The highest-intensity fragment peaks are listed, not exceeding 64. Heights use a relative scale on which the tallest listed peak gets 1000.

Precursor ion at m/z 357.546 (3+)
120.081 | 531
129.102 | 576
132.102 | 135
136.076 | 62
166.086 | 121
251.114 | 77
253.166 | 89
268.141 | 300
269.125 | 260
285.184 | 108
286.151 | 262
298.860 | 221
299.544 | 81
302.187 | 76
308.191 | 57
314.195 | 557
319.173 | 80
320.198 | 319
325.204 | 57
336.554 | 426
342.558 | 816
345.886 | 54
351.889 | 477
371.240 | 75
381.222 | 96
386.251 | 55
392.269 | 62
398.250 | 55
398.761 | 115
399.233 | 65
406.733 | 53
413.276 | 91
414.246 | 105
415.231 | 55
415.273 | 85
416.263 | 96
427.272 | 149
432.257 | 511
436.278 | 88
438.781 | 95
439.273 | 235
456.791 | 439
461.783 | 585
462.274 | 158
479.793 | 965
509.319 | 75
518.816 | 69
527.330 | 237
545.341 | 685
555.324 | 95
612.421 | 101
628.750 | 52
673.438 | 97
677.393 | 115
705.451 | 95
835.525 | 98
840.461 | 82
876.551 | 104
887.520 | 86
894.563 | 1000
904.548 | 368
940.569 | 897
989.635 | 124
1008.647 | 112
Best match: KLRELDPSL
Conf.: probable
Modified residues: none | Molecular formula: C47H83N13O15 | Monoisotopic mass: 1069.6132 Da | Matched intensity: 3% | Backbone bonds with an ion: 3 of 8 | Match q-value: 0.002 | Source protein: Telomere-associated protein RIF1 (RIF1, Q5UIP0) | Location: 2147-2155 | Residues the ladder does not order: K1-L2, R3-E4, L5-S8
Peaks accounted for:
132.102,y1
415.231,y7²⁺
509.319,b4-H2O
527.330,b4
Probably co-isolated: ERLKIRGSL, 3+, precursor 357.89. Ions: b2 286.151, b3 399.233, y4 432.257, y5 545.341, y6 673.438, b8 940.569

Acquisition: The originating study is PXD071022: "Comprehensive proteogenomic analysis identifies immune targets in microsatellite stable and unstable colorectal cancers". Species: Homo sapiens. These peptides were analyzed without prior protease digestion. The data come from Orbitrap Ascend.